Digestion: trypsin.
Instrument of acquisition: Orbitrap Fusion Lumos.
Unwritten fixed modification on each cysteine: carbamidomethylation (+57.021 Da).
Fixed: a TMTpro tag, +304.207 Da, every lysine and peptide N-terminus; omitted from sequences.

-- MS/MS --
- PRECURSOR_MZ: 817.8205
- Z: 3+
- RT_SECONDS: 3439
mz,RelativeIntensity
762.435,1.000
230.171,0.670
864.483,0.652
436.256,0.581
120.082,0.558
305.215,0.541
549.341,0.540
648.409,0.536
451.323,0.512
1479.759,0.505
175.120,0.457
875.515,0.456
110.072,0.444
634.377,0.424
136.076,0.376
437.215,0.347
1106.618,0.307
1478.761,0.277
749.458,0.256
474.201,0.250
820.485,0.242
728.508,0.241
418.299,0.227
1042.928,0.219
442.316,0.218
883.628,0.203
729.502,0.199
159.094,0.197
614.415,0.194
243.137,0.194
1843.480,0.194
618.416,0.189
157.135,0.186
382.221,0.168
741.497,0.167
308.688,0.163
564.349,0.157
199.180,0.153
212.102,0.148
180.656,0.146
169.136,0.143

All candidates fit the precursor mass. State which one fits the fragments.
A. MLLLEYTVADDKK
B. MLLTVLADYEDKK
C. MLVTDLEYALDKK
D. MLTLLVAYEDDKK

C

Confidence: almost certain, 99%
Ion assignments: 136.08 -> imm Y | 305.22 -> tag ion | 436.26 -> b1 | 442.32 -> y2++ | 451.32 -> y1 | 549.34 -> b2 | 648.41 -> b3 | 749.46 -> b4 | 864.48 -> b5 | 883.63 -> y2 | 1106.62 -> b7